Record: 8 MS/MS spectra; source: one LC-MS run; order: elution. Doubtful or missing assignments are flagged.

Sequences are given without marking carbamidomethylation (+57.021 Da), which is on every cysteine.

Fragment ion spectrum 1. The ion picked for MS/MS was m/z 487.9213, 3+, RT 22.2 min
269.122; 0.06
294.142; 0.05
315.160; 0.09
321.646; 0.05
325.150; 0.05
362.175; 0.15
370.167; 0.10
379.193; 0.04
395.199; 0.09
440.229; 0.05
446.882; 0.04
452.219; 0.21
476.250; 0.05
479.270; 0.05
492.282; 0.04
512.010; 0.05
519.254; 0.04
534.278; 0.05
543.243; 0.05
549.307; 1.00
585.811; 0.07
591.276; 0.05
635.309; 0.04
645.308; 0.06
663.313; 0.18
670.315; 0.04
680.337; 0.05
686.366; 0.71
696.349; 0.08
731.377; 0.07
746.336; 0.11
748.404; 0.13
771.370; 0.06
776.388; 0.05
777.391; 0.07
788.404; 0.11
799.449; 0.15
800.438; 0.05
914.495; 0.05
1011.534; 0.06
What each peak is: 269.122 (internal-GPN), 362.175 (y3-NH3), 370.167 (internal-TGPN), 395.199 (b3), 452.219 (b4), 492.282 (y4), 549.307 (y5), 645.308 (b6-H2O), 663.313 (b6), 686.366 (y6), 731.377 (parent++), 748.404 (a7), 776.388 (b7), 799.449 (y7)
Likeliest peptide: (fo)-HKTGPNLHGLFGR, 40%; alternatively anything else, 60%
Measured neutral mass: 1460.742 Da

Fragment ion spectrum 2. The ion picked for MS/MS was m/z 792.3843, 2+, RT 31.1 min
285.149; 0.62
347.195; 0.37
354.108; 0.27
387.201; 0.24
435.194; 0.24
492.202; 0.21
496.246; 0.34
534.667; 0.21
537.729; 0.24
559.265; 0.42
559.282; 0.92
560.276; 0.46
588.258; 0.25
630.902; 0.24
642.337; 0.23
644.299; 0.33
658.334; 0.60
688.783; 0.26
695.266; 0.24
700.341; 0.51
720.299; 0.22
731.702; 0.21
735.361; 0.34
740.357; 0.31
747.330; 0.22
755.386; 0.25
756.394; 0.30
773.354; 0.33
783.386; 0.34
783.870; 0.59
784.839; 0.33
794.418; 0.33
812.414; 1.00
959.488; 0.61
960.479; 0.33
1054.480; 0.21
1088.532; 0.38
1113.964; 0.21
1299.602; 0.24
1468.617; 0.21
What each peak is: 285.149 (b3), 347.195 (y3), 496.246 (b5), 559.282 (y5), 658.334 (y6), 735.361 (y14++), 755.386 (y7), 783.386 (parent-H2O++), 783.870 (parent-NH3++), 794.418 (y8-H2O), 812.414 (y8), 959.488 (y9), 1088.532 (y10), 1299.602 (y12)
Likeliest peptide: NAVT(-h2o)QEFGPVPDTAR, 40%; alternatively anything else, 60%
Measured neutral mass: 1582.754 Da

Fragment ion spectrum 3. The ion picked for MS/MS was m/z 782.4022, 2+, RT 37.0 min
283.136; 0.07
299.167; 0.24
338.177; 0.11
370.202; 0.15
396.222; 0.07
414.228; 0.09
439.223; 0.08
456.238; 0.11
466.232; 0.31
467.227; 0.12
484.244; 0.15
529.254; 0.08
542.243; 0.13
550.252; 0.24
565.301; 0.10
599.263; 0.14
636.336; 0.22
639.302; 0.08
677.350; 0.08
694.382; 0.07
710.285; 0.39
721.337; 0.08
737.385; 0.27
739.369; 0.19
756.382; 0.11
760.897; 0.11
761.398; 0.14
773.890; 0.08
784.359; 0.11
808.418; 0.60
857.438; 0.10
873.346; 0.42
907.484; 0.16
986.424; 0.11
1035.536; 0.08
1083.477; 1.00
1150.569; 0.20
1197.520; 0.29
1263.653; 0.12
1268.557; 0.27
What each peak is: 283.136 (b2-H2O), 299.167 (internal-QVA), 396.222 (b3-H2O), 414.228 (b3), 456.238 (internal-LDQV), 466.232 (y3), 529.254 (b4), 565.301 (y4), 636.336 (y5), 639.302 (b5-H2O), 737.385 (y6), 756.382 (b6), 773.890 (parent-NH3++), 808.418 (y7), 907.484 (y8), 1035.536 (y9), 1150.569 (y10), 1263.653 (y11)
Likeliest peptide: EK(carb)LDQVATAVYQR, 75%; alternatively (carb)-EKLDQVATAVYQR, 15%
Localization is not certain.
Measured neutral mass: 1562.790 Da

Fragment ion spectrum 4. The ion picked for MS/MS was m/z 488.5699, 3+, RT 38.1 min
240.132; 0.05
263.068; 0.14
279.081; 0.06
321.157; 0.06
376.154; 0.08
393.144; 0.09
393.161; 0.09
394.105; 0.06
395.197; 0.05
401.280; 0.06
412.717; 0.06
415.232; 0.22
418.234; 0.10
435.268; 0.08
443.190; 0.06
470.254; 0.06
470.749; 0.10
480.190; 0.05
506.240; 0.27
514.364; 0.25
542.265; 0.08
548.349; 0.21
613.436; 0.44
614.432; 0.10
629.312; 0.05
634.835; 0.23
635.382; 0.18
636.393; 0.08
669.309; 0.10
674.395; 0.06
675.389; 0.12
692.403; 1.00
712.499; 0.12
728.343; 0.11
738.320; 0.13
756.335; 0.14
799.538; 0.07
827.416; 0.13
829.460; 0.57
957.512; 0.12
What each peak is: 279.081 (b2), 394.105 (b3), 395.197 (internal-HGSL), 415.232 (y7++), 418.234 (y3-NH3), 435.268 (y3), 443.190 (b4-CH4SO), 470.254 (y8-H2O++), 470.749 (y8-NH3++), 548.349 (y4), 635.382 (y5), 674.395 (y6-H2O), 692.403 (y6), 829.460 (y7), 957.512 (y8)
Likeliest peptide: M(ox)MDLQHGSLFLR, 60%; alternatively MM(ox)DLQHGSLFLR, 40%
Localization is not certain.
Measured neutral mass: 1462.688 Da

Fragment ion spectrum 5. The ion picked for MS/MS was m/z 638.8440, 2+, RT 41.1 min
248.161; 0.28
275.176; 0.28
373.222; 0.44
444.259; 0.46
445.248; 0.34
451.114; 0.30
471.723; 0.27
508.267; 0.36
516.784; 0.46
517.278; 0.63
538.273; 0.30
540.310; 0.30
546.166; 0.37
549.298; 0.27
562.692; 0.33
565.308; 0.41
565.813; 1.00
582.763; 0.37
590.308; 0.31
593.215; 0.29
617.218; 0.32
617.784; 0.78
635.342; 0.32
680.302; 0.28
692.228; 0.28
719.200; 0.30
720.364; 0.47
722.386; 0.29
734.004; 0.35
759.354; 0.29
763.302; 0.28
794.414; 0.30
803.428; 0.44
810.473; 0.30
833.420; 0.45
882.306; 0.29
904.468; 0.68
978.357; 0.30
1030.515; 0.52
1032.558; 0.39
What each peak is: 248.161 (y2), 373.222 (b3), 444.259 (b4), 508.267 (y9-NH3++), 516.784 (y9++), 540.310 (y5-NH3), 565.308 (y10++), 720.364 (b6), 833.420 (y7), 904.468 (y8), 1032.558 (y9)
Likeliest peptide: FPKAEFVE(-h2o)VTK, 50%; alternatively FPKAEFVEVT(-h2o)K, 35%; alternatively anything else, 15%
Localization is not certain.
Measured neutral mass: 1275.673 Da

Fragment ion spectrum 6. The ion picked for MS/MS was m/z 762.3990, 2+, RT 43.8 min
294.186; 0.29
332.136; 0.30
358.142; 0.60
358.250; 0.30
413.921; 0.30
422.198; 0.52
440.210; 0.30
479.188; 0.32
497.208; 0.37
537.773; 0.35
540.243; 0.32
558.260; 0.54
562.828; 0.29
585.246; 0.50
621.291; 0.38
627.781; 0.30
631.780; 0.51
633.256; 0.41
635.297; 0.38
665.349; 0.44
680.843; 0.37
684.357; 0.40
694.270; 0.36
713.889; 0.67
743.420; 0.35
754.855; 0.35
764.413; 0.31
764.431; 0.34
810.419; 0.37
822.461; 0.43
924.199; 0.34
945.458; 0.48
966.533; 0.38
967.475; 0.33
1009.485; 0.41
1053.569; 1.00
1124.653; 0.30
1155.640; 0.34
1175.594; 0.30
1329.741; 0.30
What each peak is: none made
Likeliest peptide: unassigned
Measured neutral mass: 1522.783 Da

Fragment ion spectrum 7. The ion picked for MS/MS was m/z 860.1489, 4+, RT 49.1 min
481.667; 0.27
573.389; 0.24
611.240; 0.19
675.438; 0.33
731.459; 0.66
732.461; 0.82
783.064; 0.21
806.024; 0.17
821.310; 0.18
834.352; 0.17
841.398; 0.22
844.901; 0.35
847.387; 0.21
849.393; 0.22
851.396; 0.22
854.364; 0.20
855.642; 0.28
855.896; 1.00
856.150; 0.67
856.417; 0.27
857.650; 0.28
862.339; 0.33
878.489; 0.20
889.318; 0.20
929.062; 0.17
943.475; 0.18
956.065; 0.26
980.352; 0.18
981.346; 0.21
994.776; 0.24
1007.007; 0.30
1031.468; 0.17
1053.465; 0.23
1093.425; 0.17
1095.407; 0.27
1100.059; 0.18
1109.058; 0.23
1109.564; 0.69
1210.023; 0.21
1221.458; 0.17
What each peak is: 481.667 (b8-H2O++), 573.389 (y5), 611.240 (b10++), 731.459 (y7), 806.024 (b23+++), 855.642 (parent-H2O++++), 855.896 (parent-NH3++++), 856.150 (parent-NH3++++ M+1), 878.489 (y8), 980.352 (b8), 981.346 (b8 M+1), 1007.007 (y21++), 1093.425 (b9), 1100.059 (y23-H2O++), 1109.058 (y23++), 1221.458 (b10)
Likeliest peptide: KEAESCDCLQGFQLT(-h2o)HSLGGGTGSGM(ox)GTLLISK, 10%; alternatively KEAESCDCLQGFQLTHSLGGGT(-h2o)GSGM(ox)GTLLISK, 10%; alternatively KEAESCDCLQGFQLTHSLGGGT(-h2o)GSGM(ox)GTLLLSK, 10%; alternatively KEAESCDCLQGFQLTHS(-h2o)LGGGTGSGM(ox)GTLLISK, 5%; alternatively anything else, 65%
Measured neutral mass: 3436.566 Da

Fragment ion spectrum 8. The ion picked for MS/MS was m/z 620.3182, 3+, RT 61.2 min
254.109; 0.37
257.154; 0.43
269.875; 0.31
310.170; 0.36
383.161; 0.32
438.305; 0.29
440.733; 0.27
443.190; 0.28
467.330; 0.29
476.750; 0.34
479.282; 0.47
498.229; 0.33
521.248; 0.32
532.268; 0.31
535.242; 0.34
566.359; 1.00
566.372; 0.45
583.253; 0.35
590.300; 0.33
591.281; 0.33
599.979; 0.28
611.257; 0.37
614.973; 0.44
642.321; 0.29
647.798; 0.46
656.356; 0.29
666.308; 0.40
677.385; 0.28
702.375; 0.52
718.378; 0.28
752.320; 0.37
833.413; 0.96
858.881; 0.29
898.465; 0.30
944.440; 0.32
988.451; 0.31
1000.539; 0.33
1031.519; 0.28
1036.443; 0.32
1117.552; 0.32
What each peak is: 440.733 (b9-H2O++), 566.372 (b6), 702.375 (y6), 833.413 (y7), 898.465 (b9), 944.440 (y8-NH3)
Likeliest peptide: AGKPVICATQMLES(-h2o)MIK, 15%; alternatively AGKPVICATQMLE(-h2o)SMIK, 10%; alternatively anything else, 75%
Localization is not certain.
Measured neutral mass: 1857.933 Da

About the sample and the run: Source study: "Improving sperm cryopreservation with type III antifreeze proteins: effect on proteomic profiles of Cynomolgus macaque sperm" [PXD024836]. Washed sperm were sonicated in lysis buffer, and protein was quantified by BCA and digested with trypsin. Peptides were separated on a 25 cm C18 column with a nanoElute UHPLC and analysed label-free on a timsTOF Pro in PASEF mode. Conditions of this sample: organism: Macaca fascicularis; material: sperm. Digestion enzyme: trypsin. Instrument: timsTOF Pro.